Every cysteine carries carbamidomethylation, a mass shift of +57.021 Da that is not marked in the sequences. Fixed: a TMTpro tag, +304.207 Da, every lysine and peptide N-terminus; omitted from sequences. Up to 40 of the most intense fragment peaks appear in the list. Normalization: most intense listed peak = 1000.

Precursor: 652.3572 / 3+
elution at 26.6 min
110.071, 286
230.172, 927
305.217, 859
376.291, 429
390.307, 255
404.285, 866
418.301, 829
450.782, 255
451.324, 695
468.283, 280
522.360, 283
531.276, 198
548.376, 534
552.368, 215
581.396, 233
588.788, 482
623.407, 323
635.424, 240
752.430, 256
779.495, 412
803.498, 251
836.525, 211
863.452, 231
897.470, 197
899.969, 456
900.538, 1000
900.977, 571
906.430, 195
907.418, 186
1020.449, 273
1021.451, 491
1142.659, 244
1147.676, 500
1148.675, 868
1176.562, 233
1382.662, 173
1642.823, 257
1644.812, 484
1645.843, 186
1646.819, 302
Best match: LPCRDDDGVTAK (0.99)
PTMs: only the fixed ones
Elemental formula: C70[13C]14H141N19[15N]4O27S
Monoisotopic mass: 1954.0439 Da
Mass error: +3.0 ppm
Share of listed intensity explained: 28%
Source protein: ARF GTPase-activating protein GIT1 (Git1, Q68FF6)
Residues: 120-131
Neutral mass: 1954.050 Da
Order taken from the database: P2-D6, G8-V9
Fragment matches:
- intact tag, 305.22
- a1, 390.31
- b1, 418.30
- y1, 451.32
- y2, 522.36
- b6^2, 531.28
- b7^2, 588.79
- y3, 623.41
- y5, 779.50
- b7, 1176.56

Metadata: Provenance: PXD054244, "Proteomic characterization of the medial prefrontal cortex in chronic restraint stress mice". The sample was sourced from Mus musculus. Sample details: material: medial prefrontal cortex. The proteins had been digested by trypsin. What were the spectra measured on? Orbitrap Fusion Lumos.